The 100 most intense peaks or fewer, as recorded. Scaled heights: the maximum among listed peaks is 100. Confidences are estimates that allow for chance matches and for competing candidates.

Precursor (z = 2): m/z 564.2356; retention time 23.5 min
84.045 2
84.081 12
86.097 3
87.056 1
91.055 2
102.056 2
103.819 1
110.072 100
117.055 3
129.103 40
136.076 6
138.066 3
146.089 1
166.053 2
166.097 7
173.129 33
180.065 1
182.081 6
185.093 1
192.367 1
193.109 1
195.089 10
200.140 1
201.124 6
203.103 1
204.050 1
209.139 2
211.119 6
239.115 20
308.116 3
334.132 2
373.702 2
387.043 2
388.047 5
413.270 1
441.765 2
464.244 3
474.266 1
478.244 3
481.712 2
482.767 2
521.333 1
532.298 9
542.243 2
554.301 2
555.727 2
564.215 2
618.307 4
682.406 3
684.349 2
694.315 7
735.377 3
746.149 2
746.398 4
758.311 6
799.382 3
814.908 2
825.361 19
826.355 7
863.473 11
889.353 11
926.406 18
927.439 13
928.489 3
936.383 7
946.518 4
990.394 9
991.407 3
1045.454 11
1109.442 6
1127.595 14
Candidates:
1. HTMSEYGRM[Oxidation] | 0.98
Elemental formula: C45H70N14O16S2
Calculated monoisotopic mass: 1126.4536 Da
Error: +2.7 ppm
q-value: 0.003
Protein match: Syntaxin-18 (STX18, Q9P2W9)
Species: Homo sapiens
Measured neutral mass: 1126.457 Da
Fragment assignments: 84.045 = E-H2O immonium, 102.056 = E immonium, 110.072 = H immonium, 136.076 = Y immonium, 166.053 = y1+, 211.119 = a2+, 239.115 = b2+, 478.244 = y4-CH4SO+, 481.712 = b8++, 542.243 = y4+, 555.727 = precursor-NH3++, 694.315 = y6-CH4SO+, 758.311 = y6+, 825.361 = y7-CH4SO+, 889.353 = y7+, 926.406 = y8-CH4SO+, 990.394 = y8+

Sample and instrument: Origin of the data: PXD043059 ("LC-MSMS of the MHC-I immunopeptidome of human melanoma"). The sample comes from Homo sapiens. The sample: extract: MHC class I immunoprecipitated peptides. Protease digestion: not performed. For these measurements the instrument was orbitrap.